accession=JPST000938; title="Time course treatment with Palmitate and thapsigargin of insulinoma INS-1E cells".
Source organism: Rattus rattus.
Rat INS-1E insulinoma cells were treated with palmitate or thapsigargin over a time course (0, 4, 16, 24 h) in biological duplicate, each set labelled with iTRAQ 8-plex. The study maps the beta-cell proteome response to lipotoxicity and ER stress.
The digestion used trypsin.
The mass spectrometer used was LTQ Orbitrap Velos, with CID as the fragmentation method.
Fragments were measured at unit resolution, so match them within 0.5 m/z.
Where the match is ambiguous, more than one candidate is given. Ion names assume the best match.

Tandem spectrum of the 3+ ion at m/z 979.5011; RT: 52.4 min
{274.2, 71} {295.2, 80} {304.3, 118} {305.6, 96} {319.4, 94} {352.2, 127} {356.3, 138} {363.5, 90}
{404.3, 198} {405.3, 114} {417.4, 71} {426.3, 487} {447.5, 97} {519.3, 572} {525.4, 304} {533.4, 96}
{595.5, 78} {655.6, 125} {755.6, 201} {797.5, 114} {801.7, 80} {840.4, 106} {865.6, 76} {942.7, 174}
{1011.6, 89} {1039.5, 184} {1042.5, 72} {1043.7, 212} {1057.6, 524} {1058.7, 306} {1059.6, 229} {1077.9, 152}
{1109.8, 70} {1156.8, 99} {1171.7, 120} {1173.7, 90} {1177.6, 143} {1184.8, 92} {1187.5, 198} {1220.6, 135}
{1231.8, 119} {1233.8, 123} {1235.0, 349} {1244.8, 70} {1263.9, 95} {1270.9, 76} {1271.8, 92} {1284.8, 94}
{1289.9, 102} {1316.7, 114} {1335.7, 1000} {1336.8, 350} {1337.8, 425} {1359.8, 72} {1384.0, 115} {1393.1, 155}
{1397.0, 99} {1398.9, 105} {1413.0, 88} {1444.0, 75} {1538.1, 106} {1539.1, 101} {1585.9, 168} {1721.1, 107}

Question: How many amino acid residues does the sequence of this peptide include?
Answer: 20 residues long.

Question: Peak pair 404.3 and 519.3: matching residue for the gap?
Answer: Subtraction gives 115.0, which matches the residue mass of aspartate (D) (115.0).

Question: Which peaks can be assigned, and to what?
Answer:
y4	426.3
y5	525.4
y7	755.6
y12^2	801.7
b1	404.3
b2	519.3
b5	942.7
b6	1057.6
b7	1220.6
b8	1335.7
y9-18	1316.7
b6-18	1039.5
b6+i	1058.7
b8+i	1336.8

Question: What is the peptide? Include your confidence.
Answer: [+304.2054]-VDFEFDYDGPLM[+15.9949]K[+304.2054]TEVPGPR - 99%

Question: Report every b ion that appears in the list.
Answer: b1, b2, b5, b6, b7 and b8.

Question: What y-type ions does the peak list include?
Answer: y4, y5, y7 and y12.

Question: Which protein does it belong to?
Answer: 4-aminobutyrate aminotransferase, mitochondrial (Abat, P50554, Rattus norvegicus), residues 35 to 54.